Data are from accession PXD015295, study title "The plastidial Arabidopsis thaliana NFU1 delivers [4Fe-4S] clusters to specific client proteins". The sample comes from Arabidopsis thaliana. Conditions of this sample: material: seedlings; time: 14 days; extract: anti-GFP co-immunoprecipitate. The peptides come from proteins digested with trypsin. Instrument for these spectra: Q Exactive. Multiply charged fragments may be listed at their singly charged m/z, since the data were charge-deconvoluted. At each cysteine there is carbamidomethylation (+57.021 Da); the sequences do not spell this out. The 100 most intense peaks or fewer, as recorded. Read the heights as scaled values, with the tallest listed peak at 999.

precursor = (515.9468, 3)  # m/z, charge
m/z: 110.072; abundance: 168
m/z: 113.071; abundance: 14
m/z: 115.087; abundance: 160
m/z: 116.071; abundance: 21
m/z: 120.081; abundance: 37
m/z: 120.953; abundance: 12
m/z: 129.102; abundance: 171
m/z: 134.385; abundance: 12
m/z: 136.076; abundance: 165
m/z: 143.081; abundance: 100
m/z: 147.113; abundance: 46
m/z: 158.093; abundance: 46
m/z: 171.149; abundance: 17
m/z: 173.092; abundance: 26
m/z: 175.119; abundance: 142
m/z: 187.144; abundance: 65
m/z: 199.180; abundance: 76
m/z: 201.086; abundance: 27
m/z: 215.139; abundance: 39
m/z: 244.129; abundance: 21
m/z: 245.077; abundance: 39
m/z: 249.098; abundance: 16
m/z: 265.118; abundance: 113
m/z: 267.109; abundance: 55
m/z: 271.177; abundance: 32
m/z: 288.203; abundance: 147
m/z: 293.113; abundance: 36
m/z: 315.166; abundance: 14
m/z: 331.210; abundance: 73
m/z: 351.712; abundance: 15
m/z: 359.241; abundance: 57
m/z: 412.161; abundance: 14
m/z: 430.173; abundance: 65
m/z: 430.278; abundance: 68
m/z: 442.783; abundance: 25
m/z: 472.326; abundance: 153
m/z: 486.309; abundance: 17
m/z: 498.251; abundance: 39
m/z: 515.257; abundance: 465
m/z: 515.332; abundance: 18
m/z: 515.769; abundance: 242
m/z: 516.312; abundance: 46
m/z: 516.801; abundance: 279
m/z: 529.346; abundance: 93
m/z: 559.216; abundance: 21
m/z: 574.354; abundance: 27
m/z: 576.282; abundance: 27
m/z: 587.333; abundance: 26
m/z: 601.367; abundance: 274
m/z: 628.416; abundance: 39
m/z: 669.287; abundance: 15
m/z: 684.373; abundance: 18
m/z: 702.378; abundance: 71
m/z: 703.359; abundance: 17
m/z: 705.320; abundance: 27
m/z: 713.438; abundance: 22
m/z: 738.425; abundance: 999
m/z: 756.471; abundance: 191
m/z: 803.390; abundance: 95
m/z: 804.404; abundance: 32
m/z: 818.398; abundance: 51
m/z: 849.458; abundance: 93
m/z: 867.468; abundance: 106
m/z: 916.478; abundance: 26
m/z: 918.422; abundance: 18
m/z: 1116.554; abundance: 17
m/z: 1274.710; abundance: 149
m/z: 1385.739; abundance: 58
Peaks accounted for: 175.119 [y(1)+ +R] | 331.210 [y(3)+ +GV] | 430.278 [y(4)+ +V] | 529.346 [y(5)+ +V] | 628.416 [y(6)+ +V] | 756.471 [y(8)+ +GA] | 442.783 [y(9)++ +K] | 486.309 [y(10)++ +S] | 587.333 [y(12)++ +SD] | 1274.710 [y(13)+ +T] | 702.378 [y(14)++ +E] | 143.081 [b(2)+ +AA] | 918.422 [b(10)+] | 1116.554 [b(12)+ +VV] | 158.093 [y(1)-NH3+] | 1385.739 [y(14)-H2O+] | 115.087 [a(2)+] | 244.129 [a(3)+]
Rank 1: AAETSDSKGAVVVGVR
Conf.: 99%
Other candidates: none
Modifications: none
Chemical formula: C64H112N20O24
Bonds covered: 11 of 15
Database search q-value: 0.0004
Stretches of unproven order: S5-D6, G9-A10, G14-V15